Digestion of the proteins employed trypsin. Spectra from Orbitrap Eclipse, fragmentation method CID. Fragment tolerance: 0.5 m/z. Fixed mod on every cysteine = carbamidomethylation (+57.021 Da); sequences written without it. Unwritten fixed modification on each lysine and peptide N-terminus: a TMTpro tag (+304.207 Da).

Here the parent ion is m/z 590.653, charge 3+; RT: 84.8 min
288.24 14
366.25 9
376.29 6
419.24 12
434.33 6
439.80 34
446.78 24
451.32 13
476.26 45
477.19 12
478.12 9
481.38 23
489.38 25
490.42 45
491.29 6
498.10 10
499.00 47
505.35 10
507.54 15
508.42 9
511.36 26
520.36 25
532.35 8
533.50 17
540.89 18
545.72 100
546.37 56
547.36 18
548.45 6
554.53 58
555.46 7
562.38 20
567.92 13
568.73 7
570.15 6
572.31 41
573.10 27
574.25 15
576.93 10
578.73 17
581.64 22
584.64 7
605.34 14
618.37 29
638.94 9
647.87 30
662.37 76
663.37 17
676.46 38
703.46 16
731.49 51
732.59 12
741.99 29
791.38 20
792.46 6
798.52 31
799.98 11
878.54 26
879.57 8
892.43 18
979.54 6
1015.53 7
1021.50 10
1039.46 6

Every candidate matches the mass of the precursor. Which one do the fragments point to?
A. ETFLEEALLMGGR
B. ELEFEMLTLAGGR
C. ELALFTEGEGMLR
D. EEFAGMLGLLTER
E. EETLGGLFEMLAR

C, i.e. ELALFTEGEGMLR.

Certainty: very high, 99%
Marked peaks:
- 288.24: y2
- 419.24: y3
- 434.33: b1
- 439.80: b5²⁺
- 446.78: y8²⁺
- 476.26: y4
- 477.19: y4 isotope
- 481.38: b6-H2O²⁺
- 490.42: b6²⁺
- 511.36: y9-H2O²⁺
- 520.36: y9²⁺
- 545.72: b7-H2O²⁺
- 554.53: b7²⁺
- 567.92: y10-H2O²⁺
- 576.93: y10²⁺
- 584.64: prec-H2O³⁺
- 605.34: y5
- 618.37: b3
- 638.94: b9-H2O²⁺
- 647.87: b9²⁺
- 662.37: y6
- 663.37: y6 isotope
- 676.46: b10²⁺
- 703.46: a4
- 731.49: b4
- 732.59: b4 isotope
- 741.99: b11²⁺
- 791.38: y7
- 792.46: y7 isotope
- 798.52: b12²⁺
- 878.54: b5
- 879.57: b5 isotope
- 892.43: y8
- 979.54: b6
- 1021.50: y9-H2O
- 1039.46: y9